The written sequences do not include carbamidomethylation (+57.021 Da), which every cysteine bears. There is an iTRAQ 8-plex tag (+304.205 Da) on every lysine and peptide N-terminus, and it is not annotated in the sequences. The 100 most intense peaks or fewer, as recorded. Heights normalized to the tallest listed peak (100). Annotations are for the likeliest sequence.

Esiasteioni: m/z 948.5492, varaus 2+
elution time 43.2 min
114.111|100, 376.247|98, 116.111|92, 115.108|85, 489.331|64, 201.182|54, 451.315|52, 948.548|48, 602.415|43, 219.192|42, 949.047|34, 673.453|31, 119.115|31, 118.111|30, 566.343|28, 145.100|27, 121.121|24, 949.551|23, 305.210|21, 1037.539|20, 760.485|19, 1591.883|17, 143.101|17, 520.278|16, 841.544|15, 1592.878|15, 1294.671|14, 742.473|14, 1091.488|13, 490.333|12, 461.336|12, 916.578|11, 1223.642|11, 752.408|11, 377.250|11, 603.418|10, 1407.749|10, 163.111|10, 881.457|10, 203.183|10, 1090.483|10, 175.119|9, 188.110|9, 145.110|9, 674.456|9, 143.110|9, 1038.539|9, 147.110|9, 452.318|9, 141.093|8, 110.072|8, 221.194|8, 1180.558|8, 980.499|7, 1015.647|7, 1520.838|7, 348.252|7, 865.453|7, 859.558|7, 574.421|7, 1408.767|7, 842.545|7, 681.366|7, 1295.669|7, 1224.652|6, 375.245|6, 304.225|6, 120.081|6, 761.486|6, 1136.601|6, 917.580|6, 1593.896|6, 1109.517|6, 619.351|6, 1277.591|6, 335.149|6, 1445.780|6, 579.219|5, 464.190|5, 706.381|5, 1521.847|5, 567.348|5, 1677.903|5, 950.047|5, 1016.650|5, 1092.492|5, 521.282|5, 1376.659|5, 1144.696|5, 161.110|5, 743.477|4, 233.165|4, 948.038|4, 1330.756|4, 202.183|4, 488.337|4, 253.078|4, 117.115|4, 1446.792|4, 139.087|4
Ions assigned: 114.11 reporter ion, 115.11 reporter ion, 116.11 reporter ion, 117.12 reporter ion, 118.11 reporter ion, 119.12 reporter ion, 121.12 reporter ion, 305.21 whole tag, 348.25 a1, 376.25 b1, 377.25 b1 M+1, 451.32 y1, 452.32 y1 M+1, 461.34 a2, 489.33 b2, 490.33 b2 M+1, 566.34 y2, 567.35 y2 M+1, 574.42 a3, 602.42 b3, 603.42 b3 M+1, 673.45 b4, 674.46 b4 M+1, 681.37 y3, 742.47 b5-H2O, 743.48 b5-H2O M+1, 752.41 y4, 760.49 b5, 761.49 b5 M+1, 841.54 b6-H2O, 842.55 b6-H2O M+1, 859.56 b6, 881.46 y5, 916.58 b7, 917.58 b7 M+1, 948.55 parent(2+), 949.05 parent(2+) M+1, 949.55 parent(2+) M+2, 950.05 parent(2+) M+3, 980.50 y6, 1015.65 b8, 1016.65 b8 M+1, 1037.54 y7, 1038.54 y7 M+1, 1136.60 y8, 1144.70 b9, 1223.64 y9, 1224.65 y9 M+1, 1294.67 y10, 1295.67 y10 M+1, 1330.76 b11, 1407.75 y11, 1445.78 b12, 1446.79 b12 M+1, 1520.84 y12, 1521.85 y12 M+1
Ranked matches:
  AILASVGVEADDK [near certain, 99%]
Chemical formula: C69[13C]14H142N20[15N]2O27; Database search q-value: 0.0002; Observed mass: 1895.084 Da; Order taken from the database: none

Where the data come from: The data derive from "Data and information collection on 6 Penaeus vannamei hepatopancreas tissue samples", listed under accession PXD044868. Sample species: Penaeus vannamei. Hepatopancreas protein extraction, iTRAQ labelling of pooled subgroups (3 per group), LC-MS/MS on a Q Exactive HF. Experimental condition: material: hepatopancreas; treatment: white spot syndrome virus infection; time: 12 h post infection. Enzymatic digestion was performed using trypsin. Acquired on Q Exactive HF.